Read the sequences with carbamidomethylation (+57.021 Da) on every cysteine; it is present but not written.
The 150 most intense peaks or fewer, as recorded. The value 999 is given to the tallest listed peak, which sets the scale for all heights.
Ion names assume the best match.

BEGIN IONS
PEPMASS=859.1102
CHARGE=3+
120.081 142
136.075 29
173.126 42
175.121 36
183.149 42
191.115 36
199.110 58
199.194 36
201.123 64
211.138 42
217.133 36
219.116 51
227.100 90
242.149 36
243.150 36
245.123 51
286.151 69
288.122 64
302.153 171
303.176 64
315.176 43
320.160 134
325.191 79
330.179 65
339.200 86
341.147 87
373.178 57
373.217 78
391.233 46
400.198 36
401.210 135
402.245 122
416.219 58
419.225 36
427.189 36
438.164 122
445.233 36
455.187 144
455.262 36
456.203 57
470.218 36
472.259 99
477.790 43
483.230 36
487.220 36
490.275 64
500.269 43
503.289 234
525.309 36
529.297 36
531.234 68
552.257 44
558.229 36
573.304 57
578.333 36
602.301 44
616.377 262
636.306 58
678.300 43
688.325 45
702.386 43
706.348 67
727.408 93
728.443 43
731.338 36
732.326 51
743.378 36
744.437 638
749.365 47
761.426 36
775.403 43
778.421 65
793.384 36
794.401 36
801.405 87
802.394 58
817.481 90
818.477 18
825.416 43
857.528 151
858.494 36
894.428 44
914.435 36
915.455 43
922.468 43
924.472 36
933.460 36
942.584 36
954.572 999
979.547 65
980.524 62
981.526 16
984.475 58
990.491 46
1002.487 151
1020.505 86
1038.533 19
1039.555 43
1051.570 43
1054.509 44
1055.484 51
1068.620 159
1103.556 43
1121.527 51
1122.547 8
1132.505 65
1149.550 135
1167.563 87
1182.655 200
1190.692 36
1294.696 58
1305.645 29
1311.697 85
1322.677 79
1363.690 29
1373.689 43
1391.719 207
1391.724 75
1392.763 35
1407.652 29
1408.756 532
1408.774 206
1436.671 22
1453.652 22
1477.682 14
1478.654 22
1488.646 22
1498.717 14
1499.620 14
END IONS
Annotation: 120.081 is immonium F | 175.121 is y1+ | 191.115 is a2+ | 201.123 is internal TV | 219.116 is b2+ | 242.149 is internal IQ | 243.150 is y4-H2O++ | 286.151 is y2-NH3+ | 302.153 is b3-H2O+ | 303.176 is y2+ | 320.160 is b3+ | 339.200 is internal PIQ | 341.147 is internal PEN | 391.233 is a4+ | 401.210 is b4-H2O+ | 402.245 is y3+ | 419.225 is b4+ | 455.187 is internal PENN | 472.259 is b5-H2O+ | 477.790 is y8++ | 490.275 is b5+ | 503.289 is y4+ | 573.304 is b6-H2O+ | 616.377 is y5+ | 688.325 is b7-H2O+ | 706.348 is b7+ | 727.408 is y6-NH3+ | 744.437 is y6+ | 778.421 is y13++ | 801.405 is b8-H2O+ | 915.455 is b9-H2O+ | 933.460 is b9+ | 954.572 is y8+ | 984.475 is y17-NH3++ | 1002.487 is b10-H2O+ | 1020.505 is b10+ | 1051.570 is y9-NH3+ | 1068.620 is y9+ | 1149.550 is b11-H2O+ | 1167.563 is b11+ | 1182.655 is y10+ | 1294.696 is y11-NH3+ | 1311.697 is y11+ | 1391.724 is y12-NH3+ | 1408.756 is y12+
Leading candidate: FATVATDLNSFPENNPIQITVQR (prob. 99%)
Modified residues: none; Monoisotopic mass: 2574.3078 Da; Mass error: +0.4 ppm; Share of listed intensity explained: 60%; Cleavages seen: 18 of 22; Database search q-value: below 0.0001; Order not fixed by the main ion series: F1-A2, T6-D7, L8-N9, P16-I17

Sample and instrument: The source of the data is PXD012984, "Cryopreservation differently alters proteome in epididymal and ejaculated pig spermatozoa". Sample species: Sus scrofa domesticus. Sample details: material: spermatozoa. Digestion of the proteins employed trypsin. Analysis was carried out on TripleTOF 5600.